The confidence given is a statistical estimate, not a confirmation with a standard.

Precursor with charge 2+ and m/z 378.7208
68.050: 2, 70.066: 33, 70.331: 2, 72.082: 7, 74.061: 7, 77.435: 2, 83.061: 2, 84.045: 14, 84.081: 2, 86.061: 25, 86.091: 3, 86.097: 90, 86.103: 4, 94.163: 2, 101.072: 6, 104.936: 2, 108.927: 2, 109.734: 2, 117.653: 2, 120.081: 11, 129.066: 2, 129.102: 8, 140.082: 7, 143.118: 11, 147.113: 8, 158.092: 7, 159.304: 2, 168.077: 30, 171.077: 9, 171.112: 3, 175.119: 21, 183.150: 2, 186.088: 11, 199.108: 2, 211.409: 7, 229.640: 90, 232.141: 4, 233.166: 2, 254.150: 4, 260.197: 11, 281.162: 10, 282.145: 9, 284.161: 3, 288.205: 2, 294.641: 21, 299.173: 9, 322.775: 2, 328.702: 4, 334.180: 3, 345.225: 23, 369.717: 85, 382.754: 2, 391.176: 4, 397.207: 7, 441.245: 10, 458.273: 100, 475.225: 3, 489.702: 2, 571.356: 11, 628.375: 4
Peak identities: 458.273 -> y4; 229.640 -> y4 2+; 86.097 -> L/I immonium; 369.717 -> precursor-H2O 2+; 70.066 -> P immonium; 168.077 -> b2-H2O; 345.225 -> y3; 175.119 -> y1; 84.045 -> Q-NH3 immonium; 186.088 -> b2; 143.118 -> GL-CO internal; 571.356 -> y5; 281.162 -> b3-H2O; 441.245 -> y4-NH3; 299.173 -> b3; 282.145 -> b3-NH3; 171.077 -> P[+15.9949]G internal; 158.092 -> a2; 101.072 -> a1; 628.375 -> y6; 284.161 -> GLP[+15.9949] internal; 171.112 -> GL internal; 288.205 -> y2
Proposed peptide: QGLP[+15.9949]GLR [fairly confident, 90%]
PTMs: oxidation on P4
Formula: C32H57N11O10
Calculated monoisotopic mass: 755.4290 Da
Matched intensity: 76%
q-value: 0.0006
Organism: Mus musculus
Observed mass: 755.427 Da
Residues the ladder does not order: none

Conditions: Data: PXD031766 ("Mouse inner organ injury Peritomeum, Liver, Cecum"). Derived from Mus musculus. Conditions of this sample: strain: C57BL/6J; genotype: wild type; material: peritoneum; site: original labeled patch; treatment: surface matrix labeling with NHS-biotin and distant injury; time: 24 hours post injury; extract: streptavidin pulldown of biotin-labeled matrix. Proteins were digested with trypsin. Fragment spectra were generated by HCD and measured on Q Exactive HF.